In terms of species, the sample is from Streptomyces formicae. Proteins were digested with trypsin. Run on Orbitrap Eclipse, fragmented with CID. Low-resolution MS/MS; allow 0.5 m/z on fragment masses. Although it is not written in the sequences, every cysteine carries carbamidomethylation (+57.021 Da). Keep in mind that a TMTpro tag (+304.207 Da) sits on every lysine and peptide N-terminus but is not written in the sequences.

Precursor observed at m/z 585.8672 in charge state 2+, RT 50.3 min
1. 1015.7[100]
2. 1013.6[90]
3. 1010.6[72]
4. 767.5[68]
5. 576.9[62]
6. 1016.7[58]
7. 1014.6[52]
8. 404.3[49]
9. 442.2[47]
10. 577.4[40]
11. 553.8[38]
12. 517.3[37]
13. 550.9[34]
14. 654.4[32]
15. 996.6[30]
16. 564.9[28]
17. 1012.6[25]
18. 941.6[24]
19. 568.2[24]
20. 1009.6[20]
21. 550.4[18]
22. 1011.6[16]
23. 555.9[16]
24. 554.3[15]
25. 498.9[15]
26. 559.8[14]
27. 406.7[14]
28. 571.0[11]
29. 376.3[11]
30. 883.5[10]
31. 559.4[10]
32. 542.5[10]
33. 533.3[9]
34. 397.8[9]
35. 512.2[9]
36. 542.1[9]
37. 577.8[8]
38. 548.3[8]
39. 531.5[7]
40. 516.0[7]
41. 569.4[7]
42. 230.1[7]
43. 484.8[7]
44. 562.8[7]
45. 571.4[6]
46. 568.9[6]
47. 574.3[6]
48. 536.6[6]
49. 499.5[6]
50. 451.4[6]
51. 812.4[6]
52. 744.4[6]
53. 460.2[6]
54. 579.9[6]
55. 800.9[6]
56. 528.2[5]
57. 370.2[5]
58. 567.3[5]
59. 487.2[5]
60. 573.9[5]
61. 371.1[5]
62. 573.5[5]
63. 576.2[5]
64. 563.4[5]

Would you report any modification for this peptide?
No.

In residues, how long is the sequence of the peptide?
The peptide has 8 residues.

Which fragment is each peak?
y7 767.5
parent-H2O^2 576.9
b1 404.3
b6^2 442.2
y5 or b2 517.3
b3 or y6 654.4
b7 996.6
b7^2 498.9
b5^2 406.7
a1 376.3
b6 883.5
b5 812.4

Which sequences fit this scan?
VLHSAALR
How sure: secure, 98%

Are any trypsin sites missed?
There are none.

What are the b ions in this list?
b1, b5, b6 and b7.